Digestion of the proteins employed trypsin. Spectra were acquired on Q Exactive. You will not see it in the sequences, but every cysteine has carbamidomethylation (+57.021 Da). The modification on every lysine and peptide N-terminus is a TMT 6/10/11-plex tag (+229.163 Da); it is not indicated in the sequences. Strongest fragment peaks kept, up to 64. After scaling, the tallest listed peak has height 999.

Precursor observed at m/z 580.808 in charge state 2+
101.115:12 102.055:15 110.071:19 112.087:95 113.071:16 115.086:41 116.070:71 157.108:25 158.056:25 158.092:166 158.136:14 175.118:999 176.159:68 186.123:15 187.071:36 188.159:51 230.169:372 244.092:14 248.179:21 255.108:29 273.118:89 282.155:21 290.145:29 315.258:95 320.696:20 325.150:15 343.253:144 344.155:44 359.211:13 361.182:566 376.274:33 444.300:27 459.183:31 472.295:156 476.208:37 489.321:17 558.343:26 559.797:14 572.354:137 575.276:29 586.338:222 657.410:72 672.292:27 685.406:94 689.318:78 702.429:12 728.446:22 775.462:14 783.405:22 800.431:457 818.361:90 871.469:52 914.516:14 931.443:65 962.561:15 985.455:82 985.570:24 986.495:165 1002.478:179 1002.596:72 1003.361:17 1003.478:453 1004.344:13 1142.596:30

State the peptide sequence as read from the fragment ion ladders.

For precursor m/z 580.808 and charge 2+: neutral mass 1159.601 Da.

Beginning at water plus a proton (19.018), read the y ions from the C-terminus:
y1 175.118: +156.100 = R
y2 290.145: +115.027 = D
y3 361.182: +71.037 = A
y4 476.208: +115.026 = D
y5 575.276: +99.068 = V
y6 689.318: +114.042 = N
y7 818.361: +129.043 = E
Intact peptide (MH+) less the final y ion: 342.25 = L/I with the terminal +229.16

b series from the N-terminal end, starting value H+ (1.007):
b1 343.253: +342.246 = L/I with the terminal +229.16
b2 472.295: +129.042 = E
b3 586.338: +114.043 = N
b4 685.406: +99.068 = V
b5 800.431: +115.025 = D
b6 871.469: +71.038 = A
b7 986.495: +115.026 = D
MH+ less water exceeds the last b ion by 156.10, corresponding to R

The sequence assigned to this spectrum is LENVDADR, and its computed mass is 1159.604 Da. The masses do not tell L from I, so that choice is not read from the ladders.

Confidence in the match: firm
Explained peaks: 175.118: y1, 361.182: y3, 800.431: b5, 230.169: cleaved tag, 586.338: b3, 158.092: y1-NH3, 986.495: b7, 472.295: b2, 343.253: b1, 315.258: a1, 112.087: imm. R-NH3, 685.406: b4, 818.361: y7, 273.118: y2-NH3, 689.318: y6, 657.410: a4, 871.469: b6, 344.155: y3-NH3, 476.208: y4, 187.071: int(DA), 459.183: y4-NH3, 575.276: y5, 290.145: y2, 672.292: y6-NH3, 444.300: a2, 558.343: a3, 157.108: y1-H2O, 783.405: b5-NH3, 102.055: imm. E, 244.092: int(EN)